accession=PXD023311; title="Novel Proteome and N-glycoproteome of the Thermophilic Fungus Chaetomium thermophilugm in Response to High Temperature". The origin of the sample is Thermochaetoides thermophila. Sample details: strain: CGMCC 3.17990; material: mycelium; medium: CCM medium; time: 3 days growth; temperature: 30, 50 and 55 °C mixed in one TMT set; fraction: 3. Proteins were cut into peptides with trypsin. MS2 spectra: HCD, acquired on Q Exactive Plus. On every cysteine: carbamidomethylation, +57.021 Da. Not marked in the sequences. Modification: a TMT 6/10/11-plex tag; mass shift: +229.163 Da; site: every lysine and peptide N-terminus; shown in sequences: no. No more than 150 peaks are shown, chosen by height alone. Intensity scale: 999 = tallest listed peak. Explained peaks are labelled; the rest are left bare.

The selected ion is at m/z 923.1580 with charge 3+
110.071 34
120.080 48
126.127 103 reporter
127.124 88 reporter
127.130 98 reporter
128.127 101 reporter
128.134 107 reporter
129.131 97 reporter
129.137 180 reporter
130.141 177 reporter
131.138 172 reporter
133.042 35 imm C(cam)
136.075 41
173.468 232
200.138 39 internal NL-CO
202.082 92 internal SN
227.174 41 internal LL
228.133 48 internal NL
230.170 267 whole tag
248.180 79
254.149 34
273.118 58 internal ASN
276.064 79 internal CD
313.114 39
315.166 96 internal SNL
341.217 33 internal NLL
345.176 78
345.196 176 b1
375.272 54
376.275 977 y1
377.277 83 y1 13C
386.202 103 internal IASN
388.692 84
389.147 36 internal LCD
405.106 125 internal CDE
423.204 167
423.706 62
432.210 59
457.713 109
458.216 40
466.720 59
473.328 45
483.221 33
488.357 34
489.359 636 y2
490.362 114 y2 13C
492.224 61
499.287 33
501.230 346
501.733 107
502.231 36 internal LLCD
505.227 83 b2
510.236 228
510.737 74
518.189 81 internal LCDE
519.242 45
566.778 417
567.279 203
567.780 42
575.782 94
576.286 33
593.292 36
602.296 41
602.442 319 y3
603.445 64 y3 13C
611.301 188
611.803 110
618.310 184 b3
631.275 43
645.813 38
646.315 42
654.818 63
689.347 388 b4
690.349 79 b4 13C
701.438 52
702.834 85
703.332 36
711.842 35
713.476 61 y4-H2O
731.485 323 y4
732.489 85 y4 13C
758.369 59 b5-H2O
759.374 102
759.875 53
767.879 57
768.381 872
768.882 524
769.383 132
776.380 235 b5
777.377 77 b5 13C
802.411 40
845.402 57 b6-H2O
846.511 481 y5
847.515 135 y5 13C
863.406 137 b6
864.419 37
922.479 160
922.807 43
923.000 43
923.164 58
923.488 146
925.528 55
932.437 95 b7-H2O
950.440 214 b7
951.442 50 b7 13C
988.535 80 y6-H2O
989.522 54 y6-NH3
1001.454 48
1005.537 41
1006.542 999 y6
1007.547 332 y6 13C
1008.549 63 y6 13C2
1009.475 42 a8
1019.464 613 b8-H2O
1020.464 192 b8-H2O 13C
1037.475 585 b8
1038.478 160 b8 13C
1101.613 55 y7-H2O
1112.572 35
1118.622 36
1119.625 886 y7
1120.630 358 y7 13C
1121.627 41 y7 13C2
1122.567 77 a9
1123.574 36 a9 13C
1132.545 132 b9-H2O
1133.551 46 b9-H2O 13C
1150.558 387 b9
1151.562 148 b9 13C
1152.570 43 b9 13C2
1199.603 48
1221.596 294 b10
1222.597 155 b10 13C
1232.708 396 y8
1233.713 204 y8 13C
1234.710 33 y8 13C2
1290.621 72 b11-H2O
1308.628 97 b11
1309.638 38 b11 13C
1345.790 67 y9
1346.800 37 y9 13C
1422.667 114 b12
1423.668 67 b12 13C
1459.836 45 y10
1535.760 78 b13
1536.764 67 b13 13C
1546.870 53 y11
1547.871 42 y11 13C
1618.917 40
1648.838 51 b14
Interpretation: N(deam)CIASSSSIASNLLLCDELLK
Assignment confidence: 99%
Modified residues: deamidation on N1 | Monoisotopic mass: 2766.4549 Da | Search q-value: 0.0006 | Protein match: T-complex protein 1 subunit zeta (CTHT_0019120, G0S2Z9) | Location: 505-525 | Protein's organism: Chaetomium thermophilum